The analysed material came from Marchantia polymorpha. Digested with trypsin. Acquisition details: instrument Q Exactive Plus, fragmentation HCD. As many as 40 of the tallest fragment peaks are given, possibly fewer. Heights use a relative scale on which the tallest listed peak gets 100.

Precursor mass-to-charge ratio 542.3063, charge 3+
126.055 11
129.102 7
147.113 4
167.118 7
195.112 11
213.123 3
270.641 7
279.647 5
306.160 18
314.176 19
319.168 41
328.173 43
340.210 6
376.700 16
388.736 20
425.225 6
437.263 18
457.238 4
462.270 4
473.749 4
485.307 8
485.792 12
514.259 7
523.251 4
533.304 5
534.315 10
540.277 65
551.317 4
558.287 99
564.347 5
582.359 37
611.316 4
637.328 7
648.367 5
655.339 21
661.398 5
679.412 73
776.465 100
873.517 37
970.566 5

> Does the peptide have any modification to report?
No.

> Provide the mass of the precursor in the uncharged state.
Using (m/z − 1.00728) × 3, the mass is 1623.897 Da.

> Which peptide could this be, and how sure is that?
KQEATPPPPPPPVAAK
Estimated confidence: 99%

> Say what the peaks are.
| m/z | ion |
|---|---|
| 147.113 | y1 |
| 485.307 | y5 |
| 582.359 | y6 |
| 679.412 | y7 |
| 340.210 | y7++ |
| 776.465 | y8 |
| 388.736 | y8++ |
| 873.517 | y9 |
| 437.263 | y9++ |
| 970.566 | y10 |
| 485.792 | y10++ |
| 534.315 | y11++ |
| 457.238 | b4 |
| 558.287 | b5 |
| 279.647 | b5++ |
| 655.339 | b6 |
| 328.173 | b6++ |
| 376.700 | b7++ |
| 425.225 | b8++ |
| 473.749 | b9++ |
| 129.102 | y1-H2O |
| 540.277 | b5-H2O |
| 270.641 | b5-H2O++ |
| 637.328 | b6-H2O |
| 319.168 | b6-H2O++ |
| 167.118 | internal PP-CO |
| 195.112 | internal PP |
| 462.270 | internal PPPVA |
| 533.304 | internal PPPVAA |

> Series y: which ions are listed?
y1, y5, y6, y7, y8, y9, y10 and y11.